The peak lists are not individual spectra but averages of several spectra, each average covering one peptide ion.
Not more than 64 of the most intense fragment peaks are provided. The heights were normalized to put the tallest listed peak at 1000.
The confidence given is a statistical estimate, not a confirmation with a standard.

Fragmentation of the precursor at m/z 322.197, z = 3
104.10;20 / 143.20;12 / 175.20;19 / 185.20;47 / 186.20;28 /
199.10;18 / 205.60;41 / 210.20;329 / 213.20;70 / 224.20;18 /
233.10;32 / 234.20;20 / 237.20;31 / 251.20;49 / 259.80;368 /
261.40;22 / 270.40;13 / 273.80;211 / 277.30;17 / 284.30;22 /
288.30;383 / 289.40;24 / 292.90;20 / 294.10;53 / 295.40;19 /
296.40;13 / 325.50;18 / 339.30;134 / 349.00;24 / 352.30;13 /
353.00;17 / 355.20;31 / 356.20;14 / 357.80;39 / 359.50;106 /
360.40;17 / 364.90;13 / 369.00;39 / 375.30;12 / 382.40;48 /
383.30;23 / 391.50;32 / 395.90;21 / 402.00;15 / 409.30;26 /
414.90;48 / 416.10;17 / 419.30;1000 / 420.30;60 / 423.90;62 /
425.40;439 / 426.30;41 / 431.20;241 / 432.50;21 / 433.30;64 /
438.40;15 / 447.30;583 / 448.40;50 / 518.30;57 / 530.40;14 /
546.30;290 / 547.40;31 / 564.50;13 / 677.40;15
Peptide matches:
- IHPVVMIR (confidence 0.99)
PTMs: none
Cleavages seen: 5 of 7
From protein: T-complex protein 1 subunit gamma (cct3, O74341)
Position in protein: 115-122
Taxon: Schizosaccharomyces pombe
Order taken from the database: I1-H2, P3-V4
Peak identities:
104.10: Imm-M
210.20: y3(2+)
251.20: b2
259.80: y4(2+)
273.80: b5(2+)
288.30: y2
339.30: b6(2+)
357.80: y6(2+)
395.90: b7(2+)
419.30: y3
420.30: y3 M+1
447.30: b4
448.40: b4 M+1
518.30: y4
546.30: b5
547.40: b5 M+1

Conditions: The analysed material came from Schizosaccharomyces pombe. Fragmented by CID. Fragment m/z values are accurate only to about 0.5.